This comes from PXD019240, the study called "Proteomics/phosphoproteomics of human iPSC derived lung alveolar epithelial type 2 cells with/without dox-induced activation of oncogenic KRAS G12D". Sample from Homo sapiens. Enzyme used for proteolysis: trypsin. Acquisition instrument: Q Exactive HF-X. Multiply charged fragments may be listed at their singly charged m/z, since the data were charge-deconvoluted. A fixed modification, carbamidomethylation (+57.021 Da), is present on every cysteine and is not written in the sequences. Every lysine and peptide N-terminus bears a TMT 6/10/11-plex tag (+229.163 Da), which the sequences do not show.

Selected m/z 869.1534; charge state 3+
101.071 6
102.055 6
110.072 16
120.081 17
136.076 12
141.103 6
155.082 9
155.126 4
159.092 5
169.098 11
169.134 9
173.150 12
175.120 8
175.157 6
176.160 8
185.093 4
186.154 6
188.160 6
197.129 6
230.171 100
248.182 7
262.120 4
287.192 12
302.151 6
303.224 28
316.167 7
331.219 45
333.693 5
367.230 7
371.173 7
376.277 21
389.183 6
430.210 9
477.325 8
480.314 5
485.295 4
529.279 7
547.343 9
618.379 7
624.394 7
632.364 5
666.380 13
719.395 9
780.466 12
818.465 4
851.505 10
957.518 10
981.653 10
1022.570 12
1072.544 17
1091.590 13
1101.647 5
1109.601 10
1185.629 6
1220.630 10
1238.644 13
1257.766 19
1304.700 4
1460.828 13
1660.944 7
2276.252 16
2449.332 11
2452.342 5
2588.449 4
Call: TPGFSVQSISDFEKFTK (confident)
Modified residues: only the fixed ones
Molecular formula: C112[13C]12H192N23[15N]3O34
Calculated monoisotopic mass: 2604.4408 Da
Bonds covered: 10 of 16
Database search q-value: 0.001
Protein's organism: Homo sapiens
Observed mass: 2604.438 Da
Residues the ladder does not order: P2-G3, Q7-D11, F12-E13
Ions assigned: 376.277 is y1+; 477.325 is y2+; 624.394 is y3+; 981.653 is y4+; 1257.766 is y6+; 331.219 is b1+; 485.295 is b3+; 632.364 is b4+; 719.395 is b5+; 818.465 is b6+; 547.343 is y5-NH3++; 303.224 is a1+; 302.151 is internal PGF; 389.183 is internal PGFS; 101.071 is imm. Q; 102.055 is imm. E; 120.081 is imm. F; 230.171 is whole tag